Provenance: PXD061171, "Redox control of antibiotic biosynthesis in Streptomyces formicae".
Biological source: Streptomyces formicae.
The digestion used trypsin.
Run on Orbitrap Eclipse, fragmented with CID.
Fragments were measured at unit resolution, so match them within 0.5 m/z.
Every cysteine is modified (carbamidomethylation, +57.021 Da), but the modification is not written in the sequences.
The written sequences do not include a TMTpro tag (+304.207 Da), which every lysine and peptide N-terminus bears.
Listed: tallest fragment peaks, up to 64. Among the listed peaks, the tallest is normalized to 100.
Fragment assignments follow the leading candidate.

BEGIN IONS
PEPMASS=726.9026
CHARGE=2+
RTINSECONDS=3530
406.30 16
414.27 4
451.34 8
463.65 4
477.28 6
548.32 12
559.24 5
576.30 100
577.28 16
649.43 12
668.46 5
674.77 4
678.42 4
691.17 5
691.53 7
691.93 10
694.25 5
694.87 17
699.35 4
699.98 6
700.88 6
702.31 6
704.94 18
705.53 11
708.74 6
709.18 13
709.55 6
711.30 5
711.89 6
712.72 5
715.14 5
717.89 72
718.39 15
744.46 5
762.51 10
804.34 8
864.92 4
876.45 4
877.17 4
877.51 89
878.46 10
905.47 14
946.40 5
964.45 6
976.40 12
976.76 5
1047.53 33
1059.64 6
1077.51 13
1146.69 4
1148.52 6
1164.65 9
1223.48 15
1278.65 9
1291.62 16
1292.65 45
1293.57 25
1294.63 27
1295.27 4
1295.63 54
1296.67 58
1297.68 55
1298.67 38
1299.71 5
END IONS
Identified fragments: 406.30: b1 | 477.28: b2 | 548.32: b3 | 559.24: y6-NH3 | 576.30: y6 | 577.28: y6 iso1 | 649.43: b4 | 717.89: precursor-H2O²⁺ | 744.46: b5-H2O | 762.51: b5 | 804.34: y8 | 877.51: b6 | 878.46: b6 iso1 | 905.47: y9 | 964.45: b7 | 976.40: y10 | 1047.53: y11 | 1059.64: b8-H2O | 1077.51: b8 | 1146.69: b9-H2O | 1164.65: b9 | 1278.65: b11
Putative peptide: TAATLDSLSGGR (99%)
Mods: only the fixed ones | Chemical formula: C54[13C]7H106N16[15N]2O22 | Error: +0.1 ppm | Cleavages seen: 10 of 11 | Observed mass: 1451.791 Da | Termini: one end was not made by the enzyme